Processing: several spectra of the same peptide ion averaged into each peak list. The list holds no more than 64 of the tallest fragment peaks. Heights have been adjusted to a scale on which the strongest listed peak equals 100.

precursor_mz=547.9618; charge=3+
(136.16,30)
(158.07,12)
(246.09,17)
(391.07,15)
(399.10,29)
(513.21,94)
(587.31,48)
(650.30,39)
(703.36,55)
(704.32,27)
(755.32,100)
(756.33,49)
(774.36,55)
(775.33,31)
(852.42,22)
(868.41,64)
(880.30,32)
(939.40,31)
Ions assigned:
m/z 158.07: y1-NH3
m/z 399.10: y3
m/z 513.21: y4
m/z 703.36: b6
m/z 704.32: b6 isotope
m/z 755.32: y6
m/z 756.33: y6 isotope
m/z 774.36: b7
m/z 775.33: b7 isotope
m/z 868.41: y7
m/z 939.40: y8
Best candidate: KAFENLALEINSHR
Confidence: probable, 90%
Modified residues: none
Calculated monoisotopic mass: 1640.8635 Da

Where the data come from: organism=Zea mays. Fragment ions were generated by HCD. Fragment masses are of low resolution, good to about 0.5 m/z.